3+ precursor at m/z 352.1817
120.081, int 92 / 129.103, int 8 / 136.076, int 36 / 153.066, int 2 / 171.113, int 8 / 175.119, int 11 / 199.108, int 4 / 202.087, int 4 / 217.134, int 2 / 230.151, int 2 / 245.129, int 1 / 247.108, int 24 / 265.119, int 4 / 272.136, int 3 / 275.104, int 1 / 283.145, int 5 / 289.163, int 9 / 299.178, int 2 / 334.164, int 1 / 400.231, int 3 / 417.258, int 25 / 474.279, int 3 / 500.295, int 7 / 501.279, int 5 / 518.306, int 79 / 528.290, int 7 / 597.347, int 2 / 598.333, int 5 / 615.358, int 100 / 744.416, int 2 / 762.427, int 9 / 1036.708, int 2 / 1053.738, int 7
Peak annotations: 120.081 is imm F, 136.076 is imm Y, 171.113 is int. PT-CO, 175.119 is y1, 199.108 is int. PT, 217.134 is int. FP-CO, 230.151 is int. TK, 245.129 is int. FP, 265.119 is a2, 272.136 is y2-NH3, 275.104 is b2-H2O, 289.163 is y2, 299.178 is y5-H2O++, 400.231 is y3-NH3, 417.258 is y3, 500.295 is y4-H2O, 501.279 is y4-NH3, 518.306 is y4, 597.347 is y5-H2O, 598.333 is y5-NH3, 615.358 is y5, 744.416 is y6-H2O, 762.427 is y6
Likeliest peptide: EYFPTKNR, 0.99
Formula: C48H71N13O14 | Calculated mass: 1053.5243 Da | Precursor mass error: -1.0 ppm | Explained intensity: 87% | Bonds covered: 6 of 7 | Stretches of unproven order: E1-Y2

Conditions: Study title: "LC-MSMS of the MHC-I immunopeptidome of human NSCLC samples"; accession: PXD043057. Species sampled: Homo sapiens. Experimental condition: material: lung tumor tissue; clinical group: non-small cell lung carcinoma; extract: MHC class I immunoprecipitation (W6/32), eluted peptides. Keep in mind that nobody digested this sample with a protease before measuring it. The spectra were recorded on orbitrap.